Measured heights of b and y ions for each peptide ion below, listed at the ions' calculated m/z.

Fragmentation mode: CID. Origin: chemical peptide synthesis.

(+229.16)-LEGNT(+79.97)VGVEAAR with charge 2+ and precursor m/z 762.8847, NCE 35
[246.156,2] (y(2)),
[301.666,22] (y(6)^2),
[317.193,17] (y(3)),
[343.254,11] (b(1)),
[441.708,4] (y(8)^2),
[446.236,10] (y(4)),
[472.297,27] (b(2)),
[527.240,4] (y(10)^2),
[529.318,8] (b(3)),
[545.304,20] (y(5)),
[591.761,9] (y(11)^2),
[602.326,68] (y(6)),
[643.361,36] (b(4)),
[701.394,100] (y(7)),
[824.375,12] (b(5)),
[882.408,12] (y(8)),
[923.444,10] (b(6)),
[980.465,24] (b(7)),
[996.451,3] (y(9)),
[1053.472,14] (y(10)),
[1079.534,11] (b(8)),
[1182.515,6] (y(11)),
[1208.576,11] (b(9)),
[1279.613,4] (b(10)),
[1350.650,14] (b(11))

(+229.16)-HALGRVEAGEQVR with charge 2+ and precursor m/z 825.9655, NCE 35
[367.229,25] (b(1)),
[402.246,31] (y(3)),
[438.266,25] (b(2)),
[496.796,19] (b(7)^2),
[551.350,25] (b(3)),
[588.310,12] (y(5)),
[607.336,6] (y(11)^2),
[608.372,12] (b(4)),
[625.346,38] (b(10)^2),
[642.855,19] (y(12)^2),
[659.347,100] (y(6)),
[689.375,62] (b(11)^2),
[738.910,100] (b(12)^2),
[764.473,19] (b(5)),
[788.390,19] (y(7)),
[863.541,6] (b(6)),
[887.458,25] (y(8)),
[992.584,75] (b(7)),
[1100.581,6] (y(10)),
[1120.642,6] (b(9)),
[1213.665,6] (y(11)),
[1249.685,44] (b(10)),
[1284.702,12] (y(12)),
[1377.744,12] (b(11)),
[1476.812,62] (b(12))

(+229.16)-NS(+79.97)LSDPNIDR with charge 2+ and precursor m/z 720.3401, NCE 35
[344.213,2] (b(1)),
[511.211,2] (b(2)),
[614.326,100] (y(5)),
[711.328,12] (b(4)),
[729.353,14] (y(6)),
[816.385,4] (y(7)),
[826.355,43] (b(5)),
[929.469,9] (y(8)),
[1265.561,4] (b(9))

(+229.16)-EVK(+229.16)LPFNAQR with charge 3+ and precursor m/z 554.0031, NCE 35
[175.119,17] (y(1)),
[303.178,2] (y(2)),
[359.213,21] (b(1)),
[366.693,4] (y(6)^2),
[374.215,6] (y(3)),
[408.273,46] (b(3)^2),
[458.281,8] (b(2)),
[464.815,100] (b(4)^2),
[488.258,27] (y(4)),
[513.342,4] (b(5)^2),
[586.876,35] (b(6)^2),
[601.864,4] (y(8)^2),
[635.326,4] (y(5)),
[643.897,77] (b(7)^2),
[651.398,40] (y(9)^2),
[679.416,56] (b(8)^2),
[732.379,44] (y(6)),
[743.445,98] (b(9)^2),
[815.539,4] (b(3)),
[845.463,8] (y(7)),
[928.623,6] (b(4))

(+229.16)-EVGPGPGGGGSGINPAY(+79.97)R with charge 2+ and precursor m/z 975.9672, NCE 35
[359.213,61] (b(1)),
[418.149,10] (y(2)),
[458.281,73] (b(2)),
[489.186,7] (y(3)),
[507.724,3] (y(9)^2),
[515.303,73] (b(3)),
[586.238,85] (y(4)),
[593.256,1] (y(12)^2),
[612.355,11] (b(4)),
[641.782,11] (y(13)^2),
[669.377,47] (b(5)),
[670.293,16] (y(14)^2),
[700.281,54] (y(5)),
[718.820,16] (y(15)^2),
[747.330,12] (y(16)^2),
[766.430,10] (b(6)),
[796.865,9] (y(17)^2),
[813.365,13] (y(6)),
[823.451,24] (b(7)),
[870.387,38] (y(7)),
[880.473,28] (b(8)),
[937.494,44] (b(9)),
[957.419,100] (y(8)),
[994.516,17] (b(10)),
[1014.440,18] (y(9)),
[1071.462,19] (y(10)),
[1081.548,27] (b(11)),
[1128.483,28] (y(11)),
[1138.569,20] (b(12)),
[1185.505,27] (y(12)),
[1251.653,61] (b(13)),
[1282.558,57] (y(13)),
[1339.579,51] (y(14)),
[1365.696,100] (b(14)),
[1436.632,62] (y(15)),
[1462.749,3] (b(15)),
[1493.653,45] (y(16)),
[1533.786,10] (b(16)),
[1592.722,36] (y(17)),
[1776.816,17] (b(17))

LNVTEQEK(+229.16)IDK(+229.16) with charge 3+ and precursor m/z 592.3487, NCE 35
[228.134,14] (b(2)),
[327.203,5] (b(3)),
[376.276,41] (y(1)),
[481.326,32] (y(4)^2),
[491.303,64] (y(2)),
[545.847,27] (y(5)^2),
[557.293,9] (b(5)),
[586.330,27] (b(8)^2),
[604.387,32] (y(3)),
[609.877,36] (y(6)^2),
[642.872,50] (b(9)^2),
[674.398,32] (y(7)^2),
[685.352,5] (b(6)),
[700.385,18] (b(10)^2),
[724.922,100] (y(8)^2),
[774.456,45] (y(9)^2),
[814.394,5] (b(7)),
[831.477,5] (y(10)^2)

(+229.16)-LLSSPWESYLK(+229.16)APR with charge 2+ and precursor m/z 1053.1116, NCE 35
[343.209,24] (y(3)),
[456.338,29] (b(2)),
[532.327,2] (y(7)^2),
[543.370,28] (b(3)),
[630.402,30] (b(4)),
[689.888,1] (y(9)^2),
[700.467,11] (y(4)),
[727.455,2] (b(5)),
[738.414,12] (y(10)^2),
[781.930,10] (y(11)^2),
[813.551,10] (y(5)),
[825.446,9] (y(12)^2),
[882.011,22] (b(11)^2),
[913.534,7] (b(6)),
[917.529,27] (b(12)^2),
[966.056,11] (b(13)^2),
[976.614,13] (y(6)),
[1042.577,14] (b(7)),
[1063.646,38] (y(7)),
[1129.609,4] (b(8)),
[1192.689,13] (y(8)),
[1292.672,6] (b(9)),
[1378.768,8] (y(9)),
[1405.756,8] (b(10)),
[1475.821,100] (y(10)),
[1562.853,31] (y(11)),
[1649.885,49] (y(12)),
[1762.969,47] (y(13)),
[1834.052,11] (b(12)),
[1931.104,5] (b(13))

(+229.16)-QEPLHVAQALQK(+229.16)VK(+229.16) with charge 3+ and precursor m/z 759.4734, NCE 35
[358.229,17] (b(1)),
[376.276,59] (y(1)),
[416.805,8] (y(3)^2),
[417.737,35] (b(5)^2),
[467.271,14] (b(6)^2),
[475.344,27] (y(2)),
[480.834,8] (y(4)^2),
[487.271,47] (b(2)),
[502.790,12] (b(7)^2),
[537.376,11] (y(5)^2),
[566.819,18] (b(8)^2),
[572.895,11] (y(6)^2),
[584.324,9] (b(3)),
[602.338,44] (b(9)^2),
[636.924,18] (y(7)^2),
[658.880,14] (b(10)^2),
[672.442,38] (y(8)^2),
[697.408,47] (b(4)),
[721.977,32] (y(9)^2),
[722.909,29] (b(11)^2),
[790.506,23] (y(10)^2),
[832.602,24] (y(3)),
[834.467,20] (b(5)),
[847.048,8] (y(11)^2),
[895.574,100] (y(12)^2),
[901.538,55] (b(12)^2),
[933.536,17] (b(6)),
[951.072,61] (b(13)^2),
[960.096,21] (y(13)^2),
[960.661,39] (y(4)),
[1004.573,11] (b(7)),
[1073.745,18] (y(5)),
[1132.631,5] (b(8)),
[1144.782,15] (y(6)),
[1203.668,3] (b(9)),
[1272.840,8] (y(7)),
[1316.752,6] (b(10)),
[1343.877,14] (y(8)),
[1442.946,3] (y(9)),
[1444.811,3] (b(11))

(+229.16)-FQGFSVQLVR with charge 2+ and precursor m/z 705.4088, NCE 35
[274.187,6] (y(2)),
[377.239,57] (b(1)),
[387.271,8] (y(3)),
[505.297,52] (b(2)),
[515.330,13] (y(4)),
[517.293,1] (y(9)^2),
[562.319,32] (b(3)),
[614.398,15] (y(5)),
[701.430,1] (y(6)),
[709.387,26] (b(4)),
[796.419,56] (b(5)),
[848.499,22] (y(7)),
[895.488,44] (b(6)),
[905.520,100] (y(8)),
[1023.546,85] (b(7)),
[1033.579,95] (y(9)),
[1136.630,56] (b(8)),
[1235.699,56] (b(9))

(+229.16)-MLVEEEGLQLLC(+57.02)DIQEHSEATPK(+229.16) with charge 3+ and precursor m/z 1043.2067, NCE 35
[361.211,9] (b(1)),
[376.276,23] (y(1)),
[387.732,2] (y(5)^2),
[473.328,100] (y(2)),
[474.295,28] (b(2)),
[499.777,15] (y(7)^2),
[564.298,1] (y(8)^2),
[573.363,23] (b(3)),
[574.376,23] (y(3)),
[628.328,6] (y(9)^2),
[645.413,30] (y(4)),
[684.870,21] (y(10)^2),
[702.406,22] (b(4)),
[774.456,32] (y(5)),
[822.398,12] (y(12)^2),
[831.448,15] (b(5)),
[861.488,50] (y(6)),
[878.940,14] (y(13)^2),
[935.483,16] (y(14)^2),
[960.491,31] (b(6)),
[998.547,42] (y(7)),
[999.512,37] (y(15)^2),
[1017.512,25] (b(7)),
[1084.565,11] (y(17)^2),
[1127.589,20] (y(8)),
[1130.596,29] (b(8)),
[1134.066,37] (b(17)^2),
[1177.582,29] (b(18)^2),
[1213.607,10] (y(19)^2),
[1242.103,39] (b(19)^2),
[1255.648,17] (y(9)),
[1258.655,28] (b(9)),
[1277.622,44] (b(20)^2),
[1278.128,27] (y(20)^2),
[1327.663,10] (y(21)^2),
[1328.146,56] (b(21)^2),
[1368.732,11] (y(10)),
[1371.739,24] (b(10)),
[1376.672,8] (b(22)^2),
[1384.205,15] (y(22)^2),
[1483.759,4] (y(11)),
[1484.823,24] (b(11)),
[1643.790,10] (y(12)),
[1644.854,11] (b(12)),
[1756.874,2] (y(13)),
[1759.881,15] (b(13)),
[1872.965,8] (b(14))